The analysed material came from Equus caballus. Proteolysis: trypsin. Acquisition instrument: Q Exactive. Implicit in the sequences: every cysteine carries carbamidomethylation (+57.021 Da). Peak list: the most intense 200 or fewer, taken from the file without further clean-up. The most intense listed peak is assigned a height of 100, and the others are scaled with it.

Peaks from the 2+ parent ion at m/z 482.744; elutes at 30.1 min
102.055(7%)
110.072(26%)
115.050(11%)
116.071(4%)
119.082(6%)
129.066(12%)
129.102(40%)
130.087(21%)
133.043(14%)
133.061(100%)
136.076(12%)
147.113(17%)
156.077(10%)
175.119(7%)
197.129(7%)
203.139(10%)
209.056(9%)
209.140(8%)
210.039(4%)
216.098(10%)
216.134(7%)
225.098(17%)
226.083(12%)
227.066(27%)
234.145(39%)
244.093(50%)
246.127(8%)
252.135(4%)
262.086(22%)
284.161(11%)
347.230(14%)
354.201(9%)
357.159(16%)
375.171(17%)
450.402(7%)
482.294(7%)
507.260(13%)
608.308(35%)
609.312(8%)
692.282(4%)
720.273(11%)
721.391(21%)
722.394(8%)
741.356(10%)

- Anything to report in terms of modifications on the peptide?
  No, none.

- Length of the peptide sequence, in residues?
  The peptide has 8 residues.

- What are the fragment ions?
  129.102 is y1-18; 130.087 is y1-17; 133.043 is immonium C(cam); 147.113 is y1; 216.098 is a2; 216.134 is y2-18; 226.083 is b2-18; 227.066 is b2-17; 234.145 is y2; 244.093 is b2; 347.230 is y3; 357.159 is int ITC-18; 375.171 is int ITC; 507.260 is y4; 608.308 is y5; 609.312 is y5+i; 721.391 is y6; 722.394 is y6+i

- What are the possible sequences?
  #1 DQITCISK 0.99

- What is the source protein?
  Prolow-density lipoprotein receptor-related protein 1 (LRP1, F6PMY4), residues 36 to 43.

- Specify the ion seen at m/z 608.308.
  The peak at m/z 608.308 is the ion y5, which here means the last 5 residues (TCISK), charge 1+.

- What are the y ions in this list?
  y1, y2, y3, y4, y5 and y6.

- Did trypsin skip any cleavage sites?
  No, none.